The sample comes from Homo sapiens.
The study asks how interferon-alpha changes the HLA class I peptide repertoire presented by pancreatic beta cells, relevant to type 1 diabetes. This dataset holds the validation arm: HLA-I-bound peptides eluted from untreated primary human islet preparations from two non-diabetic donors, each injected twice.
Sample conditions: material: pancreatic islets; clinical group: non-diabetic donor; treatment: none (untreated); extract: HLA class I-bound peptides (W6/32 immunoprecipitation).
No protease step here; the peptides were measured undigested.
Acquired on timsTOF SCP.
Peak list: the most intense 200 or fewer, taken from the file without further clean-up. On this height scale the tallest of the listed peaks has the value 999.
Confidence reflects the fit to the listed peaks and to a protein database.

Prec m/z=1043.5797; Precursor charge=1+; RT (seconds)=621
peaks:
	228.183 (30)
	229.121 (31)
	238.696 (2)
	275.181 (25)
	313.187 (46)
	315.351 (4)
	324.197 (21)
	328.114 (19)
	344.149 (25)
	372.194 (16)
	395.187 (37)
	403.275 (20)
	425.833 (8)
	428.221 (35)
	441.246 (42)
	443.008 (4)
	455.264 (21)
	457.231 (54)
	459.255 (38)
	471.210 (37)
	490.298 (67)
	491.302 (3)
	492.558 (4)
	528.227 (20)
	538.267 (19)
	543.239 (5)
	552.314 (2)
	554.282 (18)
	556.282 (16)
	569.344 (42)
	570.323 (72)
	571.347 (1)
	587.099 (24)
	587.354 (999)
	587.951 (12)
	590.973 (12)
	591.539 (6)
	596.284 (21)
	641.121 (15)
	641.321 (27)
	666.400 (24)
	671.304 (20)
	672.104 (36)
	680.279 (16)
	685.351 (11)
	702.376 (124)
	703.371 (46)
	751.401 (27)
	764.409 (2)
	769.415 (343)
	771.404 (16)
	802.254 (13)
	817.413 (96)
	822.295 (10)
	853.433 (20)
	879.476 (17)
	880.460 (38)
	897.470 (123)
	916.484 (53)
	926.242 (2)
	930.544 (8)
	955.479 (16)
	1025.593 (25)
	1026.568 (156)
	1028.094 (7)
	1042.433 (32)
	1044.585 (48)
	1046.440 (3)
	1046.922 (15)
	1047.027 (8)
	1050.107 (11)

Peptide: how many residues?
Length: 9 residues.

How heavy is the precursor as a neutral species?
1042.572 Da, which is the difference m/z − 1.00728 multiplied by 1.

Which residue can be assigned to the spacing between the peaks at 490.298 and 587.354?
Between the peaks lies a gap of 97.056, matching proline (P), for which the residue mass is 97.053.

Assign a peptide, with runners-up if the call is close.
LLDDPSKQK
Match probability: 0.99
Could also be: n/a

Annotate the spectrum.
229.121: int(LD), 275.181: y2, 313.187: int(PSK), 328.114: int(DDP), 344.149: int(LDD), 403.275: y3, 428.221: int(DPSK), 441.246: int(PSKQ), 457.231: b4, 490.298: y4, 491.302: y4 isotope, 554.282: b5, 569.344: y5-H2O, 570.323: y5-NH3, 587.354: y5, 641.321: b6, 685.351: y6-NH3, 702.376: y6, 703.371: y6 isotope, 751.401: b7-H2O, 769.415: b7, 817.413: y7, 879.476: b8-H2O, 880.460: b8-NH3, 897.470: b8, 1025.593: prec-H2O, 1026.568: prec-NH3

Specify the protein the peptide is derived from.
SWI/SNF-related matrix-associated actin-dependent regulator of chromatin subfamily D member 2 (SMARCD2, Q92925), residues 238 to 246; number of other genes with the same peptide: 1.

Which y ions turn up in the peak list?
y2, y3, y4, y5, y6 and y7.